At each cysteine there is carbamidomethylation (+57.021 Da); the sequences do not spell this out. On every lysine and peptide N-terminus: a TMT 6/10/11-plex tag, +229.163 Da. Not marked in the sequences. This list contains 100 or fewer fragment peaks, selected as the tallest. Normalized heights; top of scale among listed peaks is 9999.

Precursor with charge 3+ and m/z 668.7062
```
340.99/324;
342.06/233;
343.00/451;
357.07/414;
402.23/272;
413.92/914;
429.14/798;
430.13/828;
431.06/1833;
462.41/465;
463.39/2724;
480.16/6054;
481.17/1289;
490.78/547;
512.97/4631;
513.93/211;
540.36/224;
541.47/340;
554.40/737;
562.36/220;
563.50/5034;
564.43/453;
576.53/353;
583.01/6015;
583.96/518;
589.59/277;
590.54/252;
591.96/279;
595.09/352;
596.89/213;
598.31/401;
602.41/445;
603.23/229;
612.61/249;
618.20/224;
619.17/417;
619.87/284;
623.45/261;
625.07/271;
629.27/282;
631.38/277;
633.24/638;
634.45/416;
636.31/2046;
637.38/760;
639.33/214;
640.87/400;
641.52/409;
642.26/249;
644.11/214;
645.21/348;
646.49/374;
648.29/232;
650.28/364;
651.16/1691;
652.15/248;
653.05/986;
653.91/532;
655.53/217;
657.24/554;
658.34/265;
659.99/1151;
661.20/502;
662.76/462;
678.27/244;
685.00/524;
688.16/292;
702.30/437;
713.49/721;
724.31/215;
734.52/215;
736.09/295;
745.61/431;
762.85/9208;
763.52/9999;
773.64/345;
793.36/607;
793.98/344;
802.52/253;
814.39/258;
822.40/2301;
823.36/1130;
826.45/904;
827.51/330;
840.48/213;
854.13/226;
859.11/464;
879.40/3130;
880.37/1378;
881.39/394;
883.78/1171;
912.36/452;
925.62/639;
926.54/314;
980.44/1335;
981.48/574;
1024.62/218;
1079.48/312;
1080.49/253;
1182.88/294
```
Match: VGDLVIVVTGWRPGSGY [very strong]
Mods: only the fixed ones; Chemical formula: C90[13C]4H147N22[15N]O25; Mass error: -3.8 ppm; Backbone bonds with an ion: 9 of 16; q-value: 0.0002; Source protein: Pyruvate kinase PKLR (Pklr, P12928); Termini: one end was not made by the enzyme
Explained peaks: 413.92 b6++; 463.39 b7++; 480.16 y5; 481.17 y5 iso1; 512.97 b8++; 563.50 b9++; 583.01 b10-H2O++; 636.31 y6; 637.38 y6 iso1; 713.49 b5; 762.85 b12++; 822.40 y7; 823.36 y7 iso1; 826.45 b6; 827.51 b6 iso1; 879.40 y8; 880.37 y8 iso1; 883.78 b15++; 925.62 b7; 926.54 b7 iso1; 980.44 y9; 981.48 y9 iso1; 1024.62 b8; 1079.48 y10; 1080.49 y10 iso1

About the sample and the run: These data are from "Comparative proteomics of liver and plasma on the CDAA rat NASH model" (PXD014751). Sample from Rattus norvegicus. The sample: strain: Han Wistar (RjHan:WI); time: 12 weeks on diet; diet: CDAA and CSAA animals mixed in one TMT plex. Digestion was done with trypsin. Fragmentation by CID; spectra measured on Orbitrap Fusion Lumos. The fragment scans are low resolution (about ±0.5 m/z).